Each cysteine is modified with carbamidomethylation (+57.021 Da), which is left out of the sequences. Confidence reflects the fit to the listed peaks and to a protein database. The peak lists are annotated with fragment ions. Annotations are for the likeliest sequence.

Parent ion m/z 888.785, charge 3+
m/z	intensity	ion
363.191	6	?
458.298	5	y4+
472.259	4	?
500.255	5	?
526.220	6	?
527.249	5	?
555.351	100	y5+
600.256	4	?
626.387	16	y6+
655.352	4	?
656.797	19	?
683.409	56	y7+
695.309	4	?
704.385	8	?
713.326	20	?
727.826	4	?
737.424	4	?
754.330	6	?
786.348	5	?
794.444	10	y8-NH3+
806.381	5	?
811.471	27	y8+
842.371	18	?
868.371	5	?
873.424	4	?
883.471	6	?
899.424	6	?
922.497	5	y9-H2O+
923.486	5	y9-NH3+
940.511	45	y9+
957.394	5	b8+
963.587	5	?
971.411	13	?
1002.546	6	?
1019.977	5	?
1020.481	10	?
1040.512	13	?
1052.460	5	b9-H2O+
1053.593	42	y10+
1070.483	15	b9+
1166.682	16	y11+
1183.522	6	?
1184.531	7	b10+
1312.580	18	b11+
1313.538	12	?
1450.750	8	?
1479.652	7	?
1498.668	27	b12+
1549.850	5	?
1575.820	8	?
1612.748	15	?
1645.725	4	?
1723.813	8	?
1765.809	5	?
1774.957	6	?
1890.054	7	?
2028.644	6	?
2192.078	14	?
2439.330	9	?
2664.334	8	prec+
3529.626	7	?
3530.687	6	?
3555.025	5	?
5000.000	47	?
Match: VSDPNWEELNQWLIEQGAPPLTK
Assignment confidence: confident
Runners-up: none
Modified residues: none | Cleavages seen: 12 of 22 | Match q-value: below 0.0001 | From protein: UDP-glycosyltransferase (JYZ213_LOCUS20968, A0A814NMH7) | Position in protein: 184-206 | Precursor neutral mass: 2663.333 Da | Order not fixed by the main ion series: V1-E8, P20-K23

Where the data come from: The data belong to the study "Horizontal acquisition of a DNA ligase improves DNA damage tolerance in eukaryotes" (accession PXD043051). This one is from Adineta vaga. Recorded for this sample: material: whole animal soluble protein extract. Proteolysis was carried out with trypsin. Which instrument? timsTOF Pro.